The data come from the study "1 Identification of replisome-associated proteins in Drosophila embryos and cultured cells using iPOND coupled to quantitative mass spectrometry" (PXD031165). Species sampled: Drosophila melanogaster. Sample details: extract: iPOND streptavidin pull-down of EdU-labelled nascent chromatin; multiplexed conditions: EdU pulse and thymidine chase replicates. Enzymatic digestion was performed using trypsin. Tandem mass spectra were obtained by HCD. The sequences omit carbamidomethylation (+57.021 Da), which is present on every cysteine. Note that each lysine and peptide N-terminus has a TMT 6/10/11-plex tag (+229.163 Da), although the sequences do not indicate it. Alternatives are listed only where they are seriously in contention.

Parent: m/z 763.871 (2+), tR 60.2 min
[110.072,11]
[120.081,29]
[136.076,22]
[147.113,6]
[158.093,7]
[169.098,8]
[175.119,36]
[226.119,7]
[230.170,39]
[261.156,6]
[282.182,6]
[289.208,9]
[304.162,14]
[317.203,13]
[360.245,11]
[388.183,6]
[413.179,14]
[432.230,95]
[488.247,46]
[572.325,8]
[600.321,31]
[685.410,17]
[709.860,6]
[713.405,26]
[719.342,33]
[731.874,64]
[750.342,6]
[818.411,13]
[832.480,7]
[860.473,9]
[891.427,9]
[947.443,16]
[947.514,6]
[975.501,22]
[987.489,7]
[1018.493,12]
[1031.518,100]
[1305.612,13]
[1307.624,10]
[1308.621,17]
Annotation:
y1 175.119
y2 304.162
b1 317.203
b2 432.230
b4 600.321
b5 713.405
b6 860.473
b7 975.501
y1-NH3 158.093
y3-NH3 388.183
y4-CH4SO 488.247
y6-CH4SO 750.342
y9-CH4SO 1031.518
a1 289.208
a4 572.325
a5 685.410
a6 832.480
precursor-CH4SO++ 731.874
int(PAI) 282.182
immonium F 120.081
intact tag 230.170
Ranked matches: {"SDPAIFDM(+15.99)TER": "99%"}
Chemical formula: C62[13C]4H104N15[15N]O23S
Organism: Drosophila melanogaster
Precursor neutral mass: 1525.727 Da
Order taken from the database: P3-A4, M8-T9